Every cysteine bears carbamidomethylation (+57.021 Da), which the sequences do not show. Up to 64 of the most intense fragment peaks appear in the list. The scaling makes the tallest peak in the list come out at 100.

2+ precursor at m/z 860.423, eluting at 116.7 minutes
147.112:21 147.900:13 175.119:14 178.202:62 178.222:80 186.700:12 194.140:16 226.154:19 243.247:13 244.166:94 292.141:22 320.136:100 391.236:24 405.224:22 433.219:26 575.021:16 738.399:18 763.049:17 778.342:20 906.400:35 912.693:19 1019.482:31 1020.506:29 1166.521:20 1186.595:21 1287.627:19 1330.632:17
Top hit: [Glu->pyro-Glu]-EAHLTEDQIFYFPK (prob. 75%)
Measured neutral mass: 1718.831 Da
Annotation: 147.112 = y1 | 226.154 = y2-H2O | 244.166 = y2 | 292.141 = a3 | 320.136 = b3 | 391.236 = y3 | 405.224 = a4 | 433.219 = b4 | 778.342 = b7 | 906.400 = b8 | 1019.482 = b9 | 1186.595 = y9 | 1287.627 = y10

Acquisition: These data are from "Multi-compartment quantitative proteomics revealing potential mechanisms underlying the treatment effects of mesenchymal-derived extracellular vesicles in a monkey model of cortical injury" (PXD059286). Taxonomy: Macaca mulatta. Conditions of this sample: material: depleted plasma; health: cortical injury of primary motor cortex; time: 14 days after injury (before second infusion). Protease used: trypsin. Mass spectrometer Orbitrap Fusion Lumos, fragmentation HCD.